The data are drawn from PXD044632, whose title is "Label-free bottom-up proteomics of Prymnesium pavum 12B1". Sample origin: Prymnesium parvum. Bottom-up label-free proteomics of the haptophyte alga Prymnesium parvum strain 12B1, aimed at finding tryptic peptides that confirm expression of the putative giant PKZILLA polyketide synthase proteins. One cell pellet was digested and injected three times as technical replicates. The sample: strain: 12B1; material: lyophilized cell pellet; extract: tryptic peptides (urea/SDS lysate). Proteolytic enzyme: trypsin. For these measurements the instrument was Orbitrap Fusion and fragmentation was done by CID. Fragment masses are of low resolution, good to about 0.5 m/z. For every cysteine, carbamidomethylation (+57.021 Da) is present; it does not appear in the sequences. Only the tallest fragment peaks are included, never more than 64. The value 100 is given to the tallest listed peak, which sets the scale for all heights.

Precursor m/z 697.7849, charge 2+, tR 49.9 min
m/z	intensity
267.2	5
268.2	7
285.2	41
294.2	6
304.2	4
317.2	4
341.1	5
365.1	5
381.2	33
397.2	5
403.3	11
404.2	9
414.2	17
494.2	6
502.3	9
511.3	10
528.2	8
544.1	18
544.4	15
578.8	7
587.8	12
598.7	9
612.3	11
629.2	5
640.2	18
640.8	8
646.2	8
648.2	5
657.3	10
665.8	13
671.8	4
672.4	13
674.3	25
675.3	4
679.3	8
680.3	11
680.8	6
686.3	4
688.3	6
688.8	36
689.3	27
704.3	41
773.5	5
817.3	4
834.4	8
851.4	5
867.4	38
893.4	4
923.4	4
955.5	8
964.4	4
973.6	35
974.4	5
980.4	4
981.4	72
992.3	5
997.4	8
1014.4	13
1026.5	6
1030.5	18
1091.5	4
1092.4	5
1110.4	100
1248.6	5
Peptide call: NGLENYCYSM[Oxidation]K
Confidence: confident, 99%
Modified residues: oxidation on M10; Calculated monoisotopic mass: 1393.5642 Da; Error: -6.4 ppm; Intensity explained: 61%; Cleavages seen: 10 of 10; Measured neutral mass: 1393.555 Da; Residues the ladder does not order: none
What each peak is:
267.2,b3-18
268.2,b3-17
285.2,b3
294.2,y2
381.2,y3
397.2,b4-17
414.2,b4
511.3,b5-17
528.2,b5
544.4,y4
612.3,y9^2+
640.8,y10^2+
674.3,b6-17
675.3,b6-17 M+1
686.3,y5-18
688.8,p-18^2+
704.3,y5
834.4,b7-17
851.4,b7
867.4,y6
964.4,y7-17
981.4,y7
997.4,b8-17
1014.4,b8
1092.4,y8-18
1110.4,y8
1248.6,b10